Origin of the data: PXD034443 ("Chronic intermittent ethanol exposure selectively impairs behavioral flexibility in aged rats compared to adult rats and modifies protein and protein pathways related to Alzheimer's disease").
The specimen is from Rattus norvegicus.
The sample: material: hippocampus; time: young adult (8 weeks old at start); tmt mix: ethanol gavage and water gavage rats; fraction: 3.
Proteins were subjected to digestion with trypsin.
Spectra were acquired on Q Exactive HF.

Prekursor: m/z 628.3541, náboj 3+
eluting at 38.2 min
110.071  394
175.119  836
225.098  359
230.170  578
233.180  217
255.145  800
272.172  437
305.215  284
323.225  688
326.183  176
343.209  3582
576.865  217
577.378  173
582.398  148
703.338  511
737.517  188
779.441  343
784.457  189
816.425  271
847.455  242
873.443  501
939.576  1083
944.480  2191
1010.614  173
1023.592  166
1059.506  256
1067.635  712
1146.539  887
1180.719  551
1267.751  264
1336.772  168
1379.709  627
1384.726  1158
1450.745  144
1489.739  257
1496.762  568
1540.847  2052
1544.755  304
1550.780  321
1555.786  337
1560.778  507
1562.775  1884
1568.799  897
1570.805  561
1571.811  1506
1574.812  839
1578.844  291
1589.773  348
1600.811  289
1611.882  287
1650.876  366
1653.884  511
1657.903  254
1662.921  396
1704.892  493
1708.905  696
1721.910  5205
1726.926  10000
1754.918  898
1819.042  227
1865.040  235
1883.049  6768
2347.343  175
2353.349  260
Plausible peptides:
1. (+304.21)-K(+304.21)SDAGISSADAPR | firm
Chemical formula: C67[13C]14H137N19[15N]4O27
Calculated mass: 1882.0405 Da
Error: -0.0 ppm
Explained intensity: 40%
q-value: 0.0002
From protein: Leucine rich repeat neuronal 6A, isoform CRA_a (Lingo1, A6J4R0)
Organism: Rattus norvegicus
Neutral mass: 1882.040 Da
Order not shown by the fragments: S8-D10
Ion assignments:
110.071  394 (unassigned)
175.119  836 (y1)
225.098  359 (unassigned)
230.170  578 (unassigned)
233.180  217 (unassigned)
255.145  800 (y2-NH3)
272.172  437 (y2)
305.215  284 (cleaved tag)
323.225  688 (unassigned)
326.183  176 (y3-NH3)
343.209  3582 (y3)
576.865  217 (unassigned)
577.378  173 (unassigned)
582.398  148 (unassigned)
703.338  511 (y7)
737.517  188 (b1)
779.441  343 (unassigned)
784.457  189 (unassigned)
816.425  271 (y8)
847.455  242 (unassigned)
873.443  501 (y9)
939.576  1083 (b3)
944.480  2191 (y10)
1010.614  173 (b4)
1023.592  166 (unassigned)
1059.506  256 (y11)
1067.635  712 (b5)
1146.539  887 (y12)
1180.719  551 (b6)
1267.751  264 (b7)
1336.772  168 (b8-H2O)
1379.709  627 (unassigned)
1384.726  1158 (unassigned)
1450.745  144 (unassigned)
1489.739  257 (unassigned)
1496.762  568 (unassigned)
1540.847  2052 (b10)
1544.755  304 (unassigned)
1550.780  321 (unassigned)
1555.786  337 (unassigned)
1560.778  507 (unassigned)
1562.775  1884 (unassigned)
1568.799  897 (unassigned)
1570.805  561 (unassigned)
1571.811  1506 (unassigned)
1574.812  839 (unassigned)
1578.844  291 (unassigned)
1589.773  348 (unassigned)
1600.811  289 (unassigned)
1611.882  287 (b11)
1650.876  366 (unassigned)
1653.884  511 (unassigned)
1657.903  254 (unassigned)
1662.921  396 (unassigned)
1704.892  493 (unassigned)
1708.905  696 (unassigned)
1721.910  5205 (unassigned)
1726.926  10000 (unassigned)
1754.918  898 (unassigned)
1819.042  227 (unassigned)
1865.040  235 (unassigned)
1883.049  6768 (p)
2347.343  175 (unassigned)
2353.349  260 (unassigned)